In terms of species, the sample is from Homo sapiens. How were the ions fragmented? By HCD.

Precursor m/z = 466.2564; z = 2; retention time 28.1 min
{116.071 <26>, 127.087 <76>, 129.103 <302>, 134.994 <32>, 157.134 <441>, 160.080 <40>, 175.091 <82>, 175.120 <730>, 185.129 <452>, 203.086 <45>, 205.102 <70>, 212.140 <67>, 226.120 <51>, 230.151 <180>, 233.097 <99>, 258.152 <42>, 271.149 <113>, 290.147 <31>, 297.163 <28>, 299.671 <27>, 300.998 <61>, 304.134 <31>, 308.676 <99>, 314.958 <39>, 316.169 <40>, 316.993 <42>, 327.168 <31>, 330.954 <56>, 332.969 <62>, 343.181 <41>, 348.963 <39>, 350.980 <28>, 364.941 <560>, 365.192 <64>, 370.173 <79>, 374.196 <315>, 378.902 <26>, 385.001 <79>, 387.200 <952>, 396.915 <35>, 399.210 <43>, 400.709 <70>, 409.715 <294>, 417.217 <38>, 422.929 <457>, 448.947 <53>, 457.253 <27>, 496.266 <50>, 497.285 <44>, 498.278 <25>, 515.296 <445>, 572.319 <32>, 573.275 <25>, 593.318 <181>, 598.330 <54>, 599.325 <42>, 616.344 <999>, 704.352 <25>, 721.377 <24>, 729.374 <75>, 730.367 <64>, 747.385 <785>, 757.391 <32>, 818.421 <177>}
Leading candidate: LAMTKPDR
Confidence in the match: confident
PTMs: none
Calculated mass: 930.4957 Da
Matched intensity: 72%
Bonds covered: 7 of 7
Species: Homo sapiens
Neutral mass: 930.498 Da
Labelled peaks:
157.134 → a2
175.091 → AM-CO internal
175.120 → y1
185.129 → b2
203.086 → AM internal
205.102 → MT-CO internal
212.140 → TK-H2O internal
230.151 → TK internal
233.097 → MT internal
258.152 → y4++
290.147 → y2
299.671 → y5-H2O++
304.134 → AMT internal
308.676 → y5++
316.169 → b3
365.192 → y6-H2O++
370.173 → y3-NH3
374.196 → y6++
387.200 → y3
399.210 → b4-H2O
400.709 → y7-H2O++
409.715 → y7++
417.217 → b4
457.253 → parent-H2O++
497.285 → y4-H2O
515.296 → y4
598.330 → y5-H2O
616.344 → y5
729.374 → y6-H2O
747.385 → y6
757.391 → b7
818.421 → y7